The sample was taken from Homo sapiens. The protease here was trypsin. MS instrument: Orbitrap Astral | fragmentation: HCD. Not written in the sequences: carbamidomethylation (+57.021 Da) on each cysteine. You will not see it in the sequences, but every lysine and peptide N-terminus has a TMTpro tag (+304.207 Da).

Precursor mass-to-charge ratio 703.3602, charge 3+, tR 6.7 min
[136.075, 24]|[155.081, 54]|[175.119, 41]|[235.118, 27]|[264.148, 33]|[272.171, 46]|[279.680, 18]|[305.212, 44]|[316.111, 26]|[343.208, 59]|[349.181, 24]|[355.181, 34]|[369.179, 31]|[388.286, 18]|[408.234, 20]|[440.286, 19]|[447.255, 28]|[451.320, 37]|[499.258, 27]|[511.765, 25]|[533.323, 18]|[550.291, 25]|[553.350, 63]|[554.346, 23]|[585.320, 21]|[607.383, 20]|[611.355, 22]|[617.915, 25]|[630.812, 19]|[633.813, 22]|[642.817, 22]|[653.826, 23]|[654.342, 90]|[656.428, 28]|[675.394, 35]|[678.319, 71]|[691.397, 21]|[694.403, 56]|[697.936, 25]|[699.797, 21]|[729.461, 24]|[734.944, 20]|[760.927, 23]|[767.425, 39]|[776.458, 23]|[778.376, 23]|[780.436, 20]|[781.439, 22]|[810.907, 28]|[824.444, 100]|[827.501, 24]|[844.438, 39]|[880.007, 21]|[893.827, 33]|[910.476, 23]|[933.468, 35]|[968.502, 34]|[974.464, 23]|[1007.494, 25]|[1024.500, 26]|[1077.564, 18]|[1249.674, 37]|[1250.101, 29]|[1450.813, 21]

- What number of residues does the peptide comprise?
  17 residues in total.

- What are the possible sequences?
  {"YEGIGPVDESGM(+15.99)PIAPR": 0.99}

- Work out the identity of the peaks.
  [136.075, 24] imm(Y)|[155.081, 54] none|[175.119, 41] y1|[235.118, 27] none|[264.148, 33] none|[272.171, 46] y2|[279.680, 18] none|[305.212, 44] intact tag|[316.111, 26] none|[343.208, 59] y3|[349.181, 24] none|[355.181, 34] none|[369.179, 31] int. GPVD|[388.286, 18] none|[408.234, 20] none|[440.286, 19] a1|[447.255, 28] none|[451.320, 37] none|[499.258, 27] none|[511.765, 25] none|[533.323, 18] none|[550.291, 25] none|[553.350, 63] y5|[554.346, 23] none|[585.320, 21] none|[607.383, 20] none|[611.355, 22] none|[617.915, 25] none|[630.812, 19] none|[633.813, 22] y12-18^2|[642.817, 22] y12^2|[653.826, 23] none|[654.342, 90] b3|[656.428, 28] none|[675.394, 35] none|[678.319, 71] none|[691.397, 21] none|[694.403, 56] none|[697.936, 25] none|[699.797, 21] none|[729.461, 24] none|[734.944, 20] none|[760.927, 23] none|[767.425, 39] b4|[776.458, 23] none|[778.376, 23] none|[780.436, 20] y8-64|[781.439, 22] none|[810.907, 28] none|[824.444, 100] b5|[827.501, 24] none|[844.438, 39] y8|[880.007, 21] none|[893.827, 33] none|[910.476, 23] none|[933.468, 35] none|[968.502, 34] none|[974.464, 23] none|[1007.494, 25] none|[1024.500, 26] y10-64|[1077.564, 18] none|[1249.674, 37] none|[1250.101, 29] none|[1450.813, 21] none

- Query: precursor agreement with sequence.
  The calculated m/z comes out at 703.3600, for an error of +0.3 ppm.

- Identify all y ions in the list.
  y1, y2, y3, y5, y8 and y12.